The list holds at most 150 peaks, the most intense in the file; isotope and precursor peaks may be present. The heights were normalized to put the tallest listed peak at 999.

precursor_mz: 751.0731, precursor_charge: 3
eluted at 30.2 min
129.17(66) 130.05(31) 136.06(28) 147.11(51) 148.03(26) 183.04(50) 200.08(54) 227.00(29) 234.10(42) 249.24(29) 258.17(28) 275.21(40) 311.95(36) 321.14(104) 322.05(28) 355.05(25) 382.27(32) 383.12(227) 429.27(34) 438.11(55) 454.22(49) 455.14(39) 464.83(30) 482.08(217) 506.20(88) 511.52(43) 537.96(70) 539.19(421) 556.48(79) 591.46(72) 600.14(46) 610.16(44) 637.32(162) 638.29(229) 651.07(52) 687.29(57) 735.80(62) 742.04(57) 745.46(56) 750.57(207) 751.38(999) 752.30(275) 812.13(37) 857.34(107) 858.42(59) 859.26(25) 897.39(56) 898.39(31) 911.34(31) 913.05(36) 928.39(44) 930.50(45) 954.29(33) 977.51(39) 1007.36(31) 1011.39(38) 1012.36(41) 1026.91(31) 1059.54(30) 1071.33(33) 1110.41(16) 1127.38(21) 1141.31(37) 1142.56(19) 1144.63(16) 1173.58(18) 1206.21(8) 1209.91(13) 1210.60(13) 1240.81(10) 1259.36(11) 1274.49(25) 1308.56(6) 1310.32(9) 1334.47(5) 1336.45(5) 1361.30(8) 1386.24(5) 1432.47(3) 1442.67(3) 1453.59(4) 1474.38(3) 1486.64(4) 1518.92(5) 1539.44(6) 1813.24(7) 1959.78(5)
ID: AQVKELEVNVAAAAPDKNQQK (99%)
Modified residues: none; Elemental formula: C96H163N29O33; Calculated mass: 2250.1968 Da; Bond coverage: 11 of 20; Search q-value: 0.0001; Neutral mass: 2250.197 Da; Order taken from the database: A1-Q2, E5-V8, P15-Q19
Annotation: y1-H2O+ at 129.17, y1+ at 147.11, b2-NH3+ at 183.04, b2+ at 200.08, y2-NH3+ at 258.17, y2+ at 275.21, y7++ at 429.27, y8++ at 464.83, b9++ at 506.20, b5-NH3+ at 539.19, b11++ at 591.46, p-H2O+++ at 745.46, y7+ at 857.34, y7+ 13C at 858.42, b8+ at 897.39, b8+ 13C at 898.39, y8-NH3+ at 911.34, y17++ at 913.05, y8+ at 928.39, y18++ at 977.51, b9+ at 1011.39, y19++ at 1026.91, b10+ at 1110.41, y12+ at 1240.81

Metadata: Sample origin: Xenopus laevis. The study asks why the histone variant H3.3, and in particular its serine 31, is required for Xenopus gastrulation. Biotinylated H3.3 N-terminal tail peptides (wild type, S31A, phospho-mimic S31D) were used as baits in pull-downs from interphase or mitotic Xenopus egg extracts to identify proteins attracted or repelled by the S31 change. Conditions of this sample: material: egg extract; extract: biotinylated H3.3 N-terminal tail peptide pull-down, streptavidin beads. Digest: trypsin. Fragment spectra were generated by HCD and measured on Orbitrap Fusion. Low-resolution MS/MS; allow 0.5 m/z on fragment masses.